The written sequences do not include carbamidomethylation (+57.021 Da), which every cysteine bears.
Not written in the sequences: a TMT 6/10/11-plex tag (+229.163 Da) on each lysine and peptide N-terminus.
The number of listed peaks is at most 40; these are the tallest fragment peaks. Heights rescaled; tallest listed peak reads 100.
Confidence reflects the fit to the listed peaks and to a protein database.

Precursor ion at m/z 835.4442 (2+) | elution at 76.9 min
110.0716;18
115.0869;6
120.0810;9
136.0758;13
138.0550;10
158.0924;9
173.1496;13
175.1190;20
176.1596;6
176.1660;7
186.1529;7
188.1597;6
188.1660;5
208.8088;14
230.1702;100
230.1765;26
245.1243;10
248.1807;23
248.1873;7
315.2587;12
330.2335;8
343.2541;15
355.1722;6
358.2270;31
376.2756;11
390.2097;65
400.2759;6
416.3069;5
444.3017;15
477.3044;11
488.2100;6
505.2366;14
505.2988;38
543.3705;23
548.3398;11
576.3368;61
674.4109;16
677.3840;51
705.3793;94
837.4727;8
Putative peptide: LTVMYSQIN[Deamidated]GASR (99%)
Modifications: deamidation on N9 | Molecular formula: C69[13C]4H121N18[15N]O23S | Calculated mass: 1668.8708 Da | Explained intensity: 41% | Backbone bonds with an ion: 8 of 12 | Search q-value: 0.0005 | Organism: Homo sapiens | Measured neutral mass: 1668.874 Da | Order not shown by the fragments: S6-I8, G10-S12
Assignments: intact tag (230.1702); y4 (390.2097); b3 (543.3705); y1 (175.1190); b4 (674.4109); b1 (343.2541); b2 (444.3017); y5 (505.2366); immonium Y (136.0758); a1 (315.2587); y2-NH3 (245.1243); y1-NH3 (158.0924); b5 (837.4727); y5-NH3 (488.2100); a2 (416.3069)

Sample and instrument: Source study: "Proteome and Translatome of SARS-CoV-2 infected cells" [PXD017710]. Source organism: Homo sapiens. Recorded for this sample: run type: fraction series; material: cells; fraction: 6. The protein sample was treated with trypsin for digestion. Note that the data were acquired on Q Exactive HF with HCD fragmentation.